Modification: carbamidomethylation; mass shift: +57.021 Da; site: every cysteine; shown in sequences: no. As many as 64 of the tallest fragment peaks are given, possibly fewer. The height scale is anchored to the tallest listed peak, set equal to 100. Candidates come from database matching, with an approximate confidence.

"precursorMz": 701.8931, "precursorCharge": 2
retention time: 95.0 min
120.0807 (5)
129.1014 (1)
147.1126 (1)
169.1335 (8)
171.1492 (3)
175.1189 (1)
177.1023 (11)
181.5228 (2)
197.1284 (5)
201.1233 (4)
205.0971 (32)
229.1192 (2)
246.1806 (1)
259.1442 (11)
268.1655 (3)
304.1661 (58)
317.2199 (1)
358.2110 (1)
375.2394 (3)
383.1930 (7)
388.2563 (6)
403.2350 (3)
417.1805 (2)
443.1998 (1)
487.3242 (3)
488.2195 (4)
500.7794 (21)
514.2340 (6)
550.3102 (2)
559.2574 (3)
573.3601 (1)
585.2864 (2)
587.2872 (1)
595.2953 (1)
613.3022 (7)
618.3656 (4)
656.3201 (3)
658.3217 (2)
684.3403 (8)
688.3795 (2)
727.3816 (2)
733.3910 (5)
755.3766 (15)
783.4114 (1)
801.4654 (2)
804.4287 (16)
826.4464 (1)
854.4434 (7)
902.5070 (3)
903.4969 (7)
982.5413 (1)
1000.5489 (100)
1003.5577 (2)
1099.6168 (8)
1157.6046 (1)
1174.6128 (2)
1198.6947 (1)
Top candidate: GFVVPVADMVAAVK
Estimated probability: 99%
Close rivals: none close
Mods: none
Molecular formula: C65H107N15O17S
Calculated monoisotopic mass: 1401.7690 Da
Error: +1.9 ppm
Bond coverage: 12 of 13
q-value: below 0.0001
From protein: Transmembrane protein (TGME49_258870, S8F787)
Protein positions: 487-500
Protein's organism: Toxoplasma gondii
Explained peaks:
120.0807 (5) imm. F
129.1014 (1) y1-H2O
147.1126 (1) y1
169.1335 (8) int VP-CO
171.1492 (3) unknown
175.1189 (1) unknown
177.1023 (11) a2
181.5228 (2) unknown
197.1284 (5) int VP
201.1233 (4) unknown
205.0971 (32) b2
229.1192 (2) unknown
246.1806 (1) y2
259.1442 (11) unknown
268.1655 (3) int PVA
304.1661 (58) b3
317.2199 (1) y3
358.2110 (1) unknown
375.2394 (3) a4
383.1930 (7) int PVAD
388.2563 (6) y4
403.2350 (3) b4
417.1805 (2) int VADM
443.1998 (1) unknown
487.3242 (3) y5
488.2195 (4) unknown
500.7794 (21) y10²⁺
514.2340 (6) int PVADM
550.3102 (2) y11²⁺
559.2574 (3) unknown
573.3601 (1) unknown
585.2864 (2) unknown
587.2872 (1) unknown
595.2953 (1) unknown
613.3022 (7) int PVADMV
618.3656 (4) y6
656.3201 (3) unknown
658.3217 (2) unknown
684.3403 (8) unknown
688.3795 (2) unknown
727.3816 (2) unknown
733.3910 (5) y7
755.3766 (15) unknown
783.4114 (1) unknown
801.4654 (2) unknown
804.4287 (16) y8
826.4464 (1) unknown
854.4434 (7) unknown
902.5070 (3) unknown
903.4969 (7) y9
982.5413 (1) y10-H2O
1000.5489 (100) y10
1003.5577 (2) unknown
1099.6168 (8) y11
1157.6046 (1) b12
1174.6128 (2) unknown
1198.6947 (1) y12
Looks chimeric with: DLGNTTLDWIVR, 2+, precursor 701.87. Ions: y1 at 175.1189, b2 at 229.1192, y5 at 688.3795, y6 at 801.4654, y7 at 902.5070, y8 at 1003.5577

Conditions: In terms of species, the sample is from Toxoplasma gondii ME49. Sample details: strain: ME49; extract: in-gel tryptic digest. The proteins underwent trypsin digestion. Mass spectrometer: Orbitrap Eclipse.